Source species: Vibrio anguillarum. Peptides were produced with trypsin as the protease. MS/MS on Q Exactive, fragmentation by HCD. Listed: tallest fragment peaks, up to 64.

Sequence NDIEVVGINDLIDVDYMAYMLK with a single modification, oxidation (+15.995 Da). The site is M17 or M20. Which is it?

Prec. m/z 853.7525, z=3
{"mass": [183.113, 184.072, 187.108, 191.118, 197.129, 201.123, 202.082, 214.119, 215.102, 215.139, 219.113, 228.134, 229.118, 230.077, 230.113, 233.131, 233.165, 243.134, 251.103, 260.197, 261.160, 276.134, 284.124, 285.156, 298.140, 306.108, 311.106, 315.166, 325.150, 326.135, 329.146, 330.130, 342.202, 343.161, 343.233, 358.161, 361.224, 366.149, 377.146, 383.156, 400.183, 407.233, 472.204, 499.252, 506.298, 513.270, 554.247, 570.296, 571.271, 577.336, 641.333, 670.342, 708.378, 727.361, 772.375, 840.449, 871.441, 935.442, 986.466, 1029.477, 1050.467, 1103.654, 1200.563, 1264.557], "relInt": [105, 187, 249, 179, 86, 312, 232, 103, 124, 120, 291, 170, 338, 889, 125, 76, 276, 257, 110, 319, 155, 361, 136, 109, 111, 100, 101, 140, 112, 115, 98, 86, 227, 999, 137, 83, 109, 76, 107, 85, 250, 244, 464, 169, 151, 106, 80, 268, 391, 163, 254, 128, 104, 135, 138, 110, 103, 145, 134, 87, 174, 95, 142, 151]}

Modification at M20 explains y3 at 407.233, y4 at 570.296 and y5 at 641.333; modification at M17 does not. M20 is the site: NDIEVVGINDLIDVDYMAYM[+15.9949]LK.

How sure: secure
What each peak is:
y2: 260.197
y3: 407.233
y4: 570.296
y5: 641.333
y6: 772.375
y7: 935.442
y8: 1050.467
y10: 1264.557
b2: 230.077
b3: 343.161
b4: 472.204
b5: 571.271
b6: 670.342
b7: 727.361
b8: 840.449
y3-CH4SO: 343.233
y4-CH4SO: 506.298
y5-CH4SO: 577.336
y6-CH4SO: 708.378
y7-CH4SO: 871.441
y8-CH4SO: 986.466
y10-CH4SO: 1200.563
b3-H2O: 325.150
b3-NH3: 326.135
b5-NH3: 554.247
a2: 202.082
a3: 315.166
int DV-CO: 187.108
int DI-CO: 201.123
int DV: 215.102
int IE-CO: 215.139
int IN: 228.134
int DI: 229.118
int IE: 243.134
int GIN: 285.156
int YM[+15.9949]: 311.106
int DVD: 330.130
int IEV: 342.202
int DIE: 358.161
int YMA: 366.149
int GIND: 400.183